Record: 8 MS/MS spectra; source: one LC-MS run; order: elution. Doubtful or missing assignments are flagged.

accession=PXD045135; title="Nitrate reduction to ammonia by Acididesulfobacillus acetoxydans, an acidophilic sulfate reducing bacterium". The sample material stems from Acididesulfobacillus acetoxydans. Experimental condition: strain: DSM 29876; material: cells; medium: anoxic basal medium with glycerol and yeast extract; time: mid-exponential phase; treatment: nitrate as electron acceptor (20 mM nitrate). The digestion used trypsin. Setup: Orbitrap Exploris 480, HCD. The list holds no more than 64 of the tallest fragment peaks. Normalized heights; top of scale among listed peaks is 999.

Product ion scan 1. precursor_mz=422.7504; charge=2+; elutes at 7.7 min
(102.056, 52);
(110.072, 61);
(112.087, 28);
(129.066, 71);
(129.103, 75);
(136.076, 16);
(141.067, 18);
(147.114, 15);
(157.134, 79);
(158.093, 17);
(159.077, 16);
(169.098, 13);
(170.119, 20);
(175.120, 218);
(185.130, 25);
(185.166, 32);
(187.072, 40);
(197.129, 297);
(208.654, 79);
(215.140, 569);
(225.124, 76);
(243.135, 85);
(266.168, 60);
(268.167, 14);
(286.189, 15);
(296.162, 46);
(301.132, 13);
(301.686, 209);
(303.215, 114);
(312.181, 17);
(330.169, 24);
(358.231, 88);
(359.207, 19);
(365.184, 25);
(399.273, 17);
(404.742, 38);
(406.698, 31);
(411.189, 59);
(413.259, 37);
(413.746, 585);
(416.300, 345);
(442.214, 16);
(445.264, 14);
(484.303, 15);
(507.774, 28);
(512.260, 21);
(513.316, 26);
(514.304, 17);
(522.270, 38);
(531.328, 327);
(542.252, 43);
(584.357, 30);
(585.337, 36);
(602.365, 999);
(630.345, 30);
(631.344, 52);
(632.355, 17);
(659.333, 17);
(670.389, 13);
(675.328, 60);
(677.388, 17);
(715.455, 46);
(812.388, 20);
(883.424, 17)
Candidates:
  EIADLKR, 99%
Mass error: +5.7 ppm
Matched intensity: 74%
Taxon: Acididesulfobacillus acetoxydans
Peaks accounted for:
- a1, 102.056
- immonium R-17, 112.087
- y1-17, 158.093
- int. AD-28, 159.077
- y1, 175.120
- int. AD, 187.072
- a2, 215.140
- b2-18, 225.124
- b2, 243.135
- y4(2+), 266.168
- y2-17, 286.189
- b3-18, 296.162
- y5(2+), 301.686
- y2, 303.215
- y6(2+), 358.231
- y3-17, 399.273
- b4-18, 411.189
- prec-18(2+), 413.746
- y3, 416.300
- y4-18, 513.316
- y4-17, 514.304
- y4, 531.328
- y5-18, 584.357
- y5-17, 585.337
- y5, 602.365
- y6, 715.455
Probable second peptide in the scan: ALAEAHYAEHR (3+, m/z 423.21): b2 185.130, y2 312.181, y4 512.260, y5 675.328, y6 812.388, y7 883.424

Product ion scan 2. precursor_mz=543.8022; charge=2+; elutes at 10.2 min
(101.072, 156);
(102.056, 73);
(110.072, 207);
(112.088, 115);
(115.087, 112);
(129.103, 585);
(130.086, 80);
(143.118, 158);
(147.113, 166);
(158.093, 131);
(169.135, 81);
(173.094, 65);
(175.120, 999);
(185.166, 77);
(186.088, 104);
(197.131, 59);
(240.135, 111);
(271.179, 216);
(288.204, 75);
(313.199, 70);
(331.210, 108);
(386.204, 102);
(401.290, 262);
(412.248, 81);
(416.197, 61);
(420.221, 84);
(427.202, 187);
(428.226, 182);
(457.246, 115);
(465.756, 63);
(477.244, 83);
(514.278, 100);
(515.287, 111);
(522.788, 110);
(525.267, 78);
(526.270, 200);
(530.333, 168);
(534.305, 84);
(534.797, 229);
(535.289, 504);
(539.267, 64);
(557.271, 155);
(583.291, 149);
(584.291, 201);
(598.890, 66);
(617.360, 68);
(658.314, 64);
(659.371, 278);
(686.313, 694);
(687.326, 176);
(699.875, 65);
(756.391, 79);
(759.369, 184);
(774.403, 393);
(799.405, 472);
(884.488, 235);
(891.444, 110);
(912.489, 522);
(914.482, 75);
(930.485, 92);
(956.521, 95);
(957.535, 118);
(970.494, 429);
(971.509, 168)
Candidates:
  VGRDEEILR, 99%
Mass error: +6.4 ppm
Matched intensity: 62%
Taxon: Acididesulfobacillus acetoxydans
Peaks accounted for:
- immonium E, 102.056
- immonium R-17, 112.088
- a2, 129.103
- y1-17, 158.093
- y1, 175.120
- y2-17, 271.179
- y2, 288.204
- b3, 313.199
- y3, 401.290
- b4, 428.226
- y7-17(2+), 457.246
- y7(2+), 465.756
- y4, 530.333
- prec-18(2+), 534.797
- prec-17(2+), 535.289
- b5, 557.271
- a6, 658.314
- y5, 659.371
- b6, 686.313
- y6-18, 756.391
- y6, 774.403
- b7, 799.405
- a8, 884.488
- b8, 912.489
- y8-17, 970.494

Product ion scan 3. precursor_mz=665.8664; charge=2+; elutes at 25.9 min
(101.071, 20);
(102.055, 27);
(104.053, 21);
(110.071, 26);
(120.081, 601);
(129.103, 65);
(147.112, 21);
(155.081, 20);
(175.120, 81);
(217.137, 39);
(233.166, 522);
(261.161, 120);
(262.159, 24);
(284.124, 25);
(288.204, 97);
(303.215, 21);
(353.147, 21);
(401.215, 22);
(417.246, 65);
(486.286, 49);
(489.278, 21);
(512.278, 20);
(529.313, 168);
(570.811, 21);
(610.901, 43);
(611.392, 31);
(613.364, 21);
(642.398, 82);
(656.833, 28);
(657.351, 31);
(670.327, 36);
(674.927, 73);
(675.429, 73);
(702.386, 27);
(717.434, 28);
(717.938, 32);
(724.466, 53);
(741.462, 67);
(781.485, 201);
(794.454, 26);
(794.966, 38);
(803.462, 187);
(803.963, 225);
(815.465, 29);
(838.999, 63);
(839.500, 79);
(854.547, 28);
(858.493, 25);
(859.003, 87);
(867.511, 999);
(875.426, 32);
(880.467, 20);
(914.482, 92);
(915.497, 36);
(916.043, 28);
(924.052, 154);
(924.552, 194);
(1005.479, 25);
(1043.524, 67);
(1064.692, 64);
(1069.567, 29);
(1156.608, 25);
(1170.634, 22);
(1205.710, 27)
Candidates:
  MLDRLGLDELR, 90%
Mass error: +8.1 ppm
Matched intensity: 12%
Taxon: Acididesulfobacillus acetoxydans
Peaks accounted for:
- immonium E, 102.055
- immonium M, 104.053
- y1, 175.120
- a2, 217.137
- y2, 288.204
- y3, 417.246
- y8(2+), 486.286
- prec-17(2+), 657.351
- y6, 702.386
- y7, 815.465
- b8, 914.482
- b9, 1043.524
- y9-17, 1069.567
- b10, 1156.608
Probable second peptide in the scan: FLGDNVQRPLLVLPERK (3+, m/z 665.39): y1 147.112, b2 261.161, y2 303.215, y4 529.313, y5 642.398, y6 741.462, y7 854.547, y9 1064.692

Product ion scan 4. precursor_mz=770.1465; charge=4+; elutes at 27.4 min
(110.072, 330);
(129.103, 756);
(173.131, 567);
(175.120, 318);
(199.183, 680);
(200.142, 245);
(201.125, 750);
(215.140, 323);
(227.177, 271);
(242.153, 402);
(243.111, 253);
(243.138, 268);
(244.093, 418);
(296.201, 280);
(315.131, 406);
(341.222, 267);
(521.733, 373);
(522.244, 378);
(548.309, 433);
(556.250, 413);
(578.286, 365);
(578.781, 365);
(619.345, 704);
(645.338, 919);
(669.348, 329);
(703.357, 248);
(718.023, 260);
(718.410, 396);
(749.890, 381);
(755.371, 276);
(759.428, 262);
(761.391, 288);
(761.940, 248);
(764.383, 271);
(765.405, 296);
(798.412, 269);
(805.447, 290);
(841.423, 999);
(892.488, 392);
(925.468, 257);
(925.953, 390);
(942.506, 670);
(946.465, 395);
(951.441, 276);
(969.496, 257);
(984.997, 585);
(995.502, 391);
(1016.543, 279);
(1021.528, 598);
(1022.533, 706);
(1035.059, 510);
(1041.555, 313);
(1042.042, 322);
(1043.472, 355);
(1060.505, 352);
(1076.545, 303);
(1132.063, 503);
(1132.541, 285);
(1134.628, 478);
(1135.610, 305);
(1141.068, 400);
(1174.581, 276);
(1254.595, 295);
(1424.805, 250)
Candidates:
  ISINGAELQNTSPHYVVENGIATIHEDR, 90%
Mass error: +11.5 ppm
Matched intensity: 23%
Taxon: Acididesulfobacillus acetoxydans
Peaks accounted for:
- immonium H, 110.072
- a2, 173.131
- y1, 175.120
- b2, 201.125
- int. GIA, 242.153
- int. NGA, 243.111
- b3-18, 296.201
- y4, 556.250
- y19(3+), 718.023
- y21(3+), 798.412
- y7, 841.423
- y16(2+), 925.468
- b10-18, 1022.533

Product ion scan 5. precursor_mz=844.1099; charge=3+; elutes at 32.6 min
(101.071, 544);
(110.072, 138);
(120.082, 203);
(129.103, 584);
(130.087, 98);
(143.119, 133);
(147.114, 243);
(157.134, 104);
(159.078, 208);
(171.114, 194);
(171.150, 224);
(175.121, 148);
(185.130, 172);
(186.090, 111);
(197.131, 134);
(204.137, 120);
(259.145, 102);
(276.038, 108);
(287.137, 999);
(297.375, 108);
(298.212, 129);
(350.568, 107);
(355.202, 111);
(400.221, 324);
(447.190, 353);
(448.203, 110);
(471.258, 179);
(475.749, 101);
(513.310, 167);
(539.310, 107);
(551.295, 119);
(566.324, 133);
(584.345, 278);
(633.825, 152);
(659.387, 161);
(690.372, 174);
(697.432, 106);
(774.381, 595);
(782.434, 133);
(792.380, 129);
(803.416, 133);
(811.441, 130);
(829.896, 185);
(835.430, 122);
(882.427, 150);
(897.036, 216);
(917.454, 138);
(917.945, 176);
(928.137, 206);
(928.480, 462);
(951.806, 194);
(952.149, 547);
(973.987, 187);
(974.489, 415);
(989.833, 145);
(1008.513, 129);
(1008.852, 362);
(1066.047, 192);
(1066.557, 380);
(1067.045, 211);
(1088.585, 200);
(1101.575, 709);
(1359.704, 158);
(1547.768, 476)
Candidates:
  TGQILALASQPSFDPNSLDKNWK, 90%
Mass error: +8.5 ppm
Matched intensity: 56%
Taxon: Acididesulfobacillus acetoxydans
Peaks accounted for:
- immonium Q, 101.071
- immonium F, 120.082
- y1-18, 129.103
- y1-17, 130.087
- y1, 147.114
- b2, 159.078
- a3, 259.145
- b3, 287.137
- b4, 400.221
- int. PSFD, 447.190
- int. LDKN, 471.258
- b5, 513.310
- y9(2+), 551.295
- b6-18, 566.324
- b6, 584.345
- y5, 690.372
- b7, 697.432
- y13(2+), 774.381
- y14-17(2+), 829.896
- y16(2+), 917.454
- y17(2+), 973.987
- y17(2+) M+1, 974.489
- y19(2+), 1066.047
- y19(2+) M+1, 1066.557
- y9, 1101.575
- y13, 1547.768

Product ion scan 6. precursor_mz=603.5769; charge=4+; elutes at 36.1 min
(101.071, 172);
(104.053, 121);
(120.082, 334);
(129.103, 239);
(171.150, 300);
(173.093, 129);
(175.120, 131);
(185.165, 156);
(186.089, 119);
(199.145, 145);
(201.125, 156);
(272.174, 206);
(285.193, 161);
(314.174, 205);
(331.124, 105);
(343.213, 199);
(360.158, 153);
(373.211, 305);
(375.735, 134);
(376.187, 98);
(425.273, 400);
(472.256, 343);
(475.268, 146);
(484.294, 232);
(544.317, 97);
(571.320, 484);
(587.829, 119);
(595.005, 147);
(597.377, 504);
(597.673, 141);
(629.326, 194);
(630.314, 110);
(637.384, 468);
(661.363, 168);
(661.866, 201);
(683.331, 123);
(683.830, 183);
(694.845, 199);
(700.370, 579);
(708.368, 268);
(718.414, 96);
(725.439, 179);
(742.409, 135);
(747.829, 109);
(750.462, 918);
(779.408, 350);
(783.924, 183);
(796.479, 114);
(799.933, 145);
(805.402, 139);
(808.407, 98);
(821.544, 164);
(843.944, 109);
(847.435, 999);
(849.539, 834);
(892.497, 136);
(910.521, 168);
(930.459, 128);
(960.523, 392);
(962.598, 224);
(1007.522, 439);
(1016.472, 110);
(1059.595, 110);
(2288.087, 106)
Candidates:
  VRDLLQANIMDIVNKAEDPEK, 90%
Mass error: +10.7 ppm
Matched intensity: 22%
Taxon: Acididesulfobacillus acetoxydans
Peaks accounted for:
- immonium Q, 101.071
- immonium M, 104.053
- b2-17(2+), 120.082
- y1-18, 129.103
- a3, 343.213
- y3, 373.211
- b4, 484.294
- b5, 597.377
- y11(2+), 629.326
- y12(2+), 694.845
- b6, 725.439
- b7, 796.479
- y14(2+), 808.407
- b8-18, 892.497
- b8, 910.521
- y8, 930.459
Probable second peptide in the scan: RQLAPAIVLFEVEAPR (3+, m/z 603.69): y1 175.120, y2 272.174, y4 472.256, b6 637.384, y6 700.370, y7 847.435, b8 849.539, y8 960.523, y9 1059.595

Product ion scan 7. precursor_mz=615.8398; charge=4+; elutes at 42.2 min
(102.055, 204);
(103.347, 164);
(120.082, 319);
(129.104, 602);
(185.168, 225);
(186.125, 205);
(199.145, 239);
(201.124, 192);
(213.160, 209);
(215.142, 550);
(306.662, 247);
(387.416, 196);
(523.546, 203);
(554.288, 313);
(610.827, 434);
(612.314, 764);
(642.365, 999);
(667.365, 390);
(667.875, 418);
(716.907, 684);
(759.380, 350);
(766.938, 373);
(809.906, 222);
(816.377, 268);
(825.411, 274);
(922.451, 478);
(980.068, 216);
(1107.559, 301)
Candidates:
  ELTGTEANIVVLLGKYFPSGSHK, 90%
Mass error: +9.8 ppm
Matched intensity: 65%
Taxon: Acididesulfobacillus acetoxydans
Peaks accounted for:
- a1, 102.055
- immonium F, 120.082
- y1-18, 129.104
- int. GK, 186.125
- int. VV, 199.145
- int. IV, 213.160
- a2, 215.142
- y6(2+), 306.662
- y10(2+), 554.288
- y11(2+), 610.827
- y6, 612.314
- y12(2+), 667.365
- y13(2+), 716.907
- y7, 759.380
- b8, 816.377
- y8, 922.451
- y10, 1107.559

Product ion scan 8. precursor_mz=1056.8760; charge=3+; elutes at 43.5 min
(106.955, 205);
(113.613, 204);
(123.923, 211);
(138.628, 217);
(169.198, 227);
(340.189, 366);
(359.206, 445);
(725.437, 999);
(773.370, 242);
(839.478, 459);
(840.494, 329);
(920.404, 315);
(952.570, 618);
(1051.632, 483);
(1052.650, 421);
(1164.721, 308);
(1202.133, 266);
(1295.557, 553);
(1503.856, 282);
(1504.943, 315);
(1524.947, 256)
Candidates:
  IMRQEDM(ox)PFMPDGTPIEIVLNPLGVPSR, 80%
  IM(ox)RQEDMPFMPDGTPIEIVLNPLGVPSR, 5%
  something unlisted, 15%
The peaks do not settle the modification site.
Taxon: Acididesulfobacillus acetoxydans
Peaks accounted for (first sequence):
- int. PIE, 340.189
- y3, 359.206
- y7, 725.437
- b6, 773.370
- y8, 839.478
- b7, 920.404
- y9, 952.570
- y10, 1051.632
- y11, 1164.721
- b10, 1295.557